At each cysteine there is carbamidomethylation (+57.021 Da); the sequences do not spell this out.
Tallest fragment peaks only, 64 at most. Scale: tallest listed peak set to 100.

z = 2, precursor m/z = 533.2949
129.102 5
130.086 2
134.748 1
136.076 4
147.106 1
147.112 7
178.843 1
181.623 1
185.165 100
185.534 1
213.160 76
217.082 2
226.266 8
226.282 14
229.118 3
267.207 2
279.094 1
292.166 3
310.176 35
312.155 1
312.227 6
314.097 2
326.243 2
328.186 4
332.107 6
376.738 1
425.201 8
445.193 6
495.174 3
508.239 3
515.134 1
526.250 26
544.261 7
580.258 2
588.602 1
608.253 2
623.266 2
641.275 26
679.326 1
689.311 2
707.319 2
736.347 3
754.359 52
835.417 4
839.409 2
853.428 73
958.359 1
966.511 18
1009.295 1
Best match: VLVLDTDYK, probability 0.99
PTMs: none; Molecular formula: C49H80N10O16; Share of listed intensity explained: 90%; Bond coverage: 8 of 8; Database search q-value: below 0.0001; Protein match: Beta-lactoglobulin (LGB, P02754); Organism: Bos taurus; Residues whose order the peaks leave open: none
Ions assigned:
129.102 5 y(1)-18
130.086 2 y(1)-17
134.748 1 ?
136.076 4 Imm-Y
147.106 1 ?
147.112 7 y(1)
178.843 1 ?
181.623 1 ?
185.165 100 a(2)
185.534 1 ?
213.160 76 b(2)
217.082 2 internal DT
226.266 8 ?
226.282 14 ?
229.118 3 internal LD
267.207 2 ?
279.094 1 internal DY
292.166 3 y(2)-18
310.176 35 y(2)
312.155 1 ?
312.227 6 b(3)
314.097 2 internal DTD-18
326.243 2 internal LVL
328.186 4 internal VLD
332.107 6 internal DTD
376.738 1 ?
425.201 8 y(3)
445.193 6 internal LDTD
495.174 3 internal DTDY
508.239 3 y(4)-18
515.134 1 ?
526.250 26 y(4)
544.261 7 ?
580.258 2 ?
588.602 1 ?
608.253 2 ?
623.266 2 y(5)-18
641.275 26 y(5)
679.326 1 ?
689.311 2 ?
707.319 2 ?
736.347 3 y(6)-18
754.359 52 y(6)
835.417 4 y(7)-18
839.409 2 ?
853.428 73 y(7)
958.359 1 ?
966.511 18 y(8)
1009.295 1 ?

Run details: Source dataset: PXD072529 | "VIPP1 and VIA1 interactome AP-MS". The study's record names Synechocystis sp. PCC 6803 and Chlamydomonas reinhardtii. Sample details: extract: co-immunoprecipitation eluate, in-gel trypsin digest. The sample was digested using trypsin. Fragmentation was carried out by HCD.